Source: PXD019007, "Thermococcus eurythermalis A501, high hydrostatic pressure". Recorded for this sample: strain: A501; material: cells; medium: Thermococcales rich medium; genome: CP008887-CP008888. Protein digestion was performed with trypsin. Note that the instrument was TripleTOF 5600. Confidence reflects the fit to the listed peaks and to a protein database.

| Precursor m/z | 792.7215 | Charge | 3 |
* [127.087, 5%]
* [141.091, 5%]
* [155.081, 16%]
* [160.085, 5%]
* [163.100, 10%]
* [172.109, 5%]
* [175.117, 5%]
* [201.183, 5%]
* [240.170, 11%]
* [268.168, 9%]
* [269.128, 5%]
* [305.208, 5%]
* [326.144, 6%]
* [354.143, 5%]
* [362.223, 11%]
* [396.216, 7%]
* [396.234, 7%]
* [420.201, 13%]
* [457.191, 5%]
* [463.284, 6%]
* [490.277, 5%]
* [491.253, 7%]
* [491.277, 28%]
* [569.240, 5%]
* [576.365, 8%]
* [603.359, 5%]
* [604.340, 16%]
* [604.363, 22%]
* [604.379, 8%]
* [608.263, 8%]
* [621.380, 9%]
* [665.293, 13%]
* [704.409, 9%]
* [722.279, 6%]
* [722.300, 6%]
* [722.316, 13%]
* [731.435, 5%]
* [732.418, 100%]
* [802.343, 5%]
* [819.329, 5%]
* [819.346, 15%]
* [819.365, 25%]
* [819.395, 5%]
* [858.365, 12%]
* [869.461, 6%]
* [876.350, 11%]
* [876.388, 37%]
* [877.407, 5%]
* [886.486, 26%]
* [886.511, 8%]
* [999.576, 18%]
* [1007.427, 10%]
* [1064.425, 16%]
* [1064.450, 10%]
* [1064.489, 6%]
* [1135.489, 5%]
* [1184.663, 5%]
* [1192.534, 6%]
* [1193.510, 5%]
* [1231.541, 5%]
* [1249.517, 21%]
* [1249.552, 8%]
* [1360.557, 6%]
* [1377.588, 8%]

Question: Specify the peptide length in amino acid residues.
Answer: Residues: 23.

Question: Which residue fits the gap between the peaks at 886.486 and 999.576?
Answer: The distance between the peaks is 113.090, which fits the residue mass of leucine or isoleucine (L/I), 113.084.

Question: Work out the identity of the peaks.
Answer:
mz,ion
175.117,y(1)
420.201,y(4)
608.263,y(6)
665.293,y(7)
722.300,y(8)
819.365,y(9)
876.388,y(10)
1007.427,y(11)
1064.450,y(12)
1135.489,y(13)
1249.517,y(15)
1377.588,y(16)
491.277,b(2)
604.363,b(3)
732.418,b(4)
886.486,b(6)
999.576,b(7)
1184.663,b(9)
802.343,y(9)-NH3
1360.557,y(16)-NH3
869.461,b(6)-NH3
463.284,a(2)
576.365,a(3)
127.087,PG-CO internal
155.081,PG internal
268.168,PGI internal
457.191,PGGGMG internal

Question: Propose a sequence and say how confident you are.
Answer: [iTRAQ8plex]-GELQPGIQGGAGMGPGGGMGMGR
Match confidence: 99%
Not ruled out: none close

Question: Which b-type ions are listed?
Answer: b2, b3, b4, b6, b7 and b9.

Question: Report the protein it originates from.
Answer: Dinitrogenase iron-molybdenum cofactor (TEU_10225, A0A097QW29), residues 108 to 130.

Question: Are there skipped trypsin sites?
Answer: None were missed.

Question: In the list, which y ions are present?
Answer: y1, y4, y6, y7, y8, y9, y10, y11, y12, y13, y15 and y16.